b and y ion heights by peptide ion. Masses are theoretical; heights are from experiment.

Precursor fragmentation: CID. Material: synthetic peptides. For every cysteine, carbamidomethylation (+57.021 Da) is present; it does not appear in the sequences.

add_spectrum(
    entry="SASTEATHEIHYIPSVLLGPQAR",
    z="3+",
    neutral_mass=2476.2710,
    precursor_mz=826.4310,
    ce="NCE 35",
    msms=[(236.137, 1, "y4++"), (246.108, 1, "b3"), (246.156, 1, "y2"), (321.190, 1, "y6++"), (347.156, 1, "b4"), (374.215, 1, "y3"), (393.175, 1, "b8++"), (427.266, 3, "y8++"), (471.267, 79, "y4"), (476.199, 7, "b5"), (514.238, 3, "b10++"), (519.309, 82, "y10++"), (528.289, 278, "y5"), (547.236, 6, "b6"), (575.851, 13, "y11++"), (582.768, 283, "b11++"), (641.373, 157, "y6"), (648.284, 4, "b7"), (657.382, 4, "y12++"), (664.299, 573, "b12++"), (720.841, 915, "b13++"), (725.912, 33, "y13++"), (754.457, 122, "y7"), (769.368, 51, "b14++"), (782.454, 37, "y14++"), (785.342, 16, "b8"), (853.525, 128, "y8"), (862.418, 61, "b16++"), (914.385, 30, "b9"), (915.505, 42, "y16++"), (918.960, 255, "b17++"), (940.557, 34, "y9"), (966.029, 48, "y17++"), (975.502, 374, "b18++"), (1001.547, 51, "y18++"), (1004.013, 171, "b19++"), (1027.469, 62, "b10"), (1037.610, 1000, "y10"), (1052.539, 4, "b20++"), (1066.068, 28, "y19++"), (1116.568, 22, "b21++"), (1116.592, 22, "y20++"), (1150.694, 68, "y11"), (1152.087, 43, "b22++"), (1160.108, 26, "y21++"), (1164.528, 29, "b11"), (1195.627, 4, "y22++"), (1313.758, 30, "y12"), (1327.591, 27, "b12"), (1440.675, 151, "b13"), (1450.817, 1, "y13"), (1537.728, 1, "b14"), (1723.829, 1, "b16")]
)

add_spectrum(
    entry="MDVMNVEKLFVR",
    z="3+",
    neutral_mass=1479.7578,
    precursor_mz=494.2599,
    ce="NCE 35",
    msms=[(175.119, 7, "y1"), (211.132, 2, "y3++"), (247.075, 106, "b2"), (267.674, 3, "y4++"), (274.187, 10, "y2"), (331.721, 9, "y5++"), (346.143, 38, "b3"), (396.242, 5, "y6++"), (421.256, 37, "y3"), (445.777, 16, "y7++"), (474.220, 5, "b8++"), (477.184, 10, "b4"), (502.798, 50, "y8++"), (530.762, 3, "b9++"), (534.340, 26, "y4"), (568.318, 238, "y9++"), (591.227, 4, "b5"), (617.852, 768, "y10++"), (662.435, 8, "y5"), (675.366, 1000, "y11++"), (690.295, 5, "b6"), (791.477, 7, "y6"), (819.338, 5, "b7"), (890.546, 2, "y7"), (947.432, 4, "b8"), (1004.589, 2, "y8"), (1060.517, 2, "b9"), (1135.629, 1, "y9"), (1207.585, 1, "b10")]
)

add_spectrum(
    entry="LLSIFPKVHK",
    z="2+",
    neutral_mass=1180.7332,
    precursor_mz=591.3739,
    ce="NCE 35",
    msms=[(227.175, 165, "b2"), (284.172, 47, "y2"), (314.207, 130, "b3"), (378.232, 91, "y6++"), (383.240, 62, "y3"), (400.257, 11, "b7++"), (427.292, 63, "b4"), (434.774, 50, "y7++"), (449.792, 68, "b8++"), (478.290, 1000, "y8++"), (511.335, 62, "y4"), (518.321, 145, "b9++"), (534.832, 198, "y9++"), (574.360, 167, "b5"), (608.388, 517, "y5"), (671.413, 12, "b6"), (755.456, 669, "y6"), (799.508, 42, "b7"), (868.540, 155, "y7"), (898.576, 130, "b8"), (955.572, 544, "y8"), (1035.635, 354, "b9"), (1068.656, 23, "y9")]
)

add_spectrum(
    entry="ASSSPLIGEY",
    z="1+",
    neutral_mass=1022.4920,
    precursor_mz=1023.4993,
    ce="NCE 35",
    msms=[(311.124, 3, "y2"), (333.140, 3, "b4"), (368.145, 10, "y3"), (430.193, 5, "b5"), (481.229, 62, "y4"), (543.277, 87, "b6"), (594.313, 10, "y5"), (656.361, 358, "b7"), (691.366, 1000, "y6"), (713.383, 81, "b8"), (778.398, 144, "y7"), (842.425, 469, "b9"), (865.430, 44, "y8"), (952.462, 9, "y9")]
)

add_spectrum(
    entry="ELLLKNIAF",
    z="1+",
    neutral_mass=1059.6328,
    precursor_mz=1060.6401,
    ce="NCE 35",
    msms=[(350.207, 1, "y3"), (356.218, 162, "b3"), (464.250, 3, "y4"), (469.302, 174, "b4"), (592.345, 148, "y5"), (597.397, 61, "b5"), (705.429, 156, "y6"), (711.440, 246, "b6"), (818.513, 82, "y7"), (824.524, 1000, "b7"), (895.561, 857, "b8"), (931.598, 34, "y8")]
)

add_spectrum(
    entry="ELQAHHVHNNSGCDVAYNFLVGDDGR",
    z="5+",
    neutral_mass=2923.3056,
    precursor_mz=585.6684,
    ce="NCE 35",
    msms=[(174.087, 1, "y3++"), (175.119, 4, "y1"), (232.140, 21, "y2"), (239.454, 1, "b6+++"), (243.134, 1, "b2"), (260.112, 12, "y5++"), (272.477, 6, "b7+++"), (309.646, 115, "y6++"), (318.163, 1, "b8+++"), (347.167, 27, "y3"), (356.177, 7, "b9+++"), (366.188, 38, "y7++"), (371.193, 4, "b3"), (394.192, 6, "b10+++"), (408.212, 14, "b7++"), (423.202, 11, "b11+++"), (439.722, 21, "y8++"), (442.210, 37, "b12+++"), (442.230, 37, "b4"), (462.194, 87, "y4"), (476.741, 11, "b8++"), (495.553, 117, "b13+++"), (496.743, 47, "y9++"), (519.216, 728, "y5"), (533.763, 308, "b9++"), (533.895, 308, "b14+++"), (566.918, 777, "b15+++"), (578.275, 102, "y10++"), (579.289, 40, "b5"), (590.597, 51, "b16+++"), (590.784, 51, "b10++"), (613.794, 342, "y11++"), (618.284, 521, "y6"), (634.300, 10, "b11++"), (644.952, 46, "b17+++"), (662.811, 52, "b12++"), (663.328, 52, "y12++"), (682.966, 251, "b18+++"), (720.841, 46, "y13++"), (731.368, 72, "y7"), (731.989, 1000, "b19+++"), (742.826, 59, "b13++"), (782.682, 5, "y21+++"), (800.339, 243, "b14++"), (800.857, 243, "y14++"), (815.416, 2, "b7"), (821.713, 18, "b22+++"), (828.368, 7, "y22+++"), (829.367, 9, "y15++"), (849.874, 68, "b15++"), (878.437, 20, "y8"), (885.392, 32, "b16++"), (894.734, 7, "y24+++"), (917.405, 1, "b25+++"), (952.475, 3, "b8"), (966.924, 17, "b17++"), (992.480, 12, "y9"), (1023.945, 63, "b18++"), (1066.518, 1, "b9"), (1097.480, 70, "b19++"), (1154.022, 3, "b20++"), (1155.543, 1, "y10")]
)

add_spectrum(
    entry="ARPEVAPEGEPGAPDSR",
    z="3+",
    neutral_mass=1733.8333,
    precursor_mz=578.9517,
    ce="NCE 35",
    msms=[(175.119, 1, "y1"), (189.093, 1, "y3++"), (228.146, 10, "b2"), (237.619, 12, "y4++"), (262.151, 119, "y2"), (273.138, 1, "y5++"), (277.158, 1, "b5++"), (301.648, 2, "y6++"), (312.677, 10, "b6++"), (325.198, 1, "b3"), (350.175, 937, "y7++"), (361.203, 9, "b7++"), (377.178, 5, "y3"), (414.696, 16, "y8++"), (425.725, 27, "b8++"), (443.207, 25, "y9++"), (454.235, 38, "b9++"), (454.241, 38, "b4"), (474.231, 155, "y4"), (507.728, 1, "y10++"), (518.757, 1000, "b10++"), (545.268, 31, "y5"), (553.309, 52, "b5"), (556.254, 158, "y11++"), (567.283, 30, "b11++"), (591.773, 43, "y12++"), (595.794, 19, "b12++"), (602.289, 64, "y6"), (624.346, 202, "b6"), (631.312, 156, "b13++"), (641.307, 1, "y13++"), (679.839, 3, "b14++"), (699.342, 539, "y7"), (721.399, 1, "b7"), (737.352, 42, "b15++"), (754.355, 21, "y15++"), (780.868, 3, "b16++"), (828.385, 13, "y8"), (832.405, 1, "y16++"), (850.442, 48, "b8"), (885.406, 19, "y9"), (907.463, 20, "b9"), (1014.449, 3, "y10"), (1036.506, 329, "b10"), (1111.501, 5, "y11"), (1182.539, 1, "y12"), (1190.580, 1, "b12"), (1261.617, 4, "b13")]
)

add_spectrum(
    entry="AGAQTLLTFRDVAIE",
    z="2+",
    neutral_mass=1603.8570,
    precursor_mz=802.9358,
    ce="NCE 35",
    msms=[(261.145, 75, "y2"), (328.162, 14, "b4"), (332.182, 63, "y3"), (425.227, 3, "y7++"), (429.209, 15, "b5"), (431.250, 12, "y4"), (530.301, 10, "b10++"), (532.293, 2, "y9++"), (542.293, 65, "b6"), (546.277, 23, "y5"), (587.814, 40, "b11++"), (588.835, 10, "y10++"), (637.349, 264, "b12++"), (639.359, 17, "y11++"), (655.377, 140, "b7"), (672.867, 1000, "b13++"), (702.378, 104, "y6"), (703.388, 63, "y12++"), (729.409, 694, "b14++"), (738.906, 43, "y13++"), (756.425, 46, "b8"), (767.417, 30, "y14++"), (849.446, 144, "y7"), (903.493, 42, "b9"), (950.494, 201, "y8"), (1059.595, 68, "b10"), (1063.578, 192, "y9"), (1174.621, 36, "b11"), (1176.662, 32, "y10"), (1273.690, 348, "b12"), (1277.710, 20, "y11"), (1344.727, 410, "b13"), (1457.811, 4, "b14"), (1476.806, 3, "y13")]
)

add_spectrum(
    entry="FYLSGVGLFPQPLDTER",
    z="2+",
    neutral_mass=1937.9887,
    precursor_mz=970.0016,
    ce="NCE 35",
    msms=[(304.162, 5, "y2"), (311.139, 16, "b2"), (405.209, 39, "y3"), (424.223, 12, "b3"), (478.246, 11, "y8++"), (511.255, 13, "b4"), (520.236, 63, "y4"), (551.780, 8, "y9++"), (568.277, 18, "b5"), (608.322, 3, "y10++"), (633.320, 6, "y5"), (636.833, 4, "y11++"), (667.345, 106, "b6"), (686.367, 5, "y12++"), (714.878, 6, "y13++"), (724.366, 35, "b7"), (730.373, 305, "y6"), (758.394, 23, "y14++"), (814.936, 95, "y15++"), (837.451, 193, "b8"), (858.432, 26, "y7"), (955.484, 1000, "y8"), (984.519, 200, "b9"), (1081.572, 11, "b10"), (1102.553, 692, "y9"), (1209.630, 118, "b11"), (1215.637, 96, "y10"), (1272.658, 486, "y11"), (1306.683, 1, "b12"), (1371.727, 44, "y12"), (1419.767, 28, "b13"), (1428.748, 54, "y13"), (1515.780, 34, "y14"), (1534.794, 19, "b14"), (1628.864, 5, "y15"), (1635.842, 4, "b15"), (1764.884, 10, "b16")]
)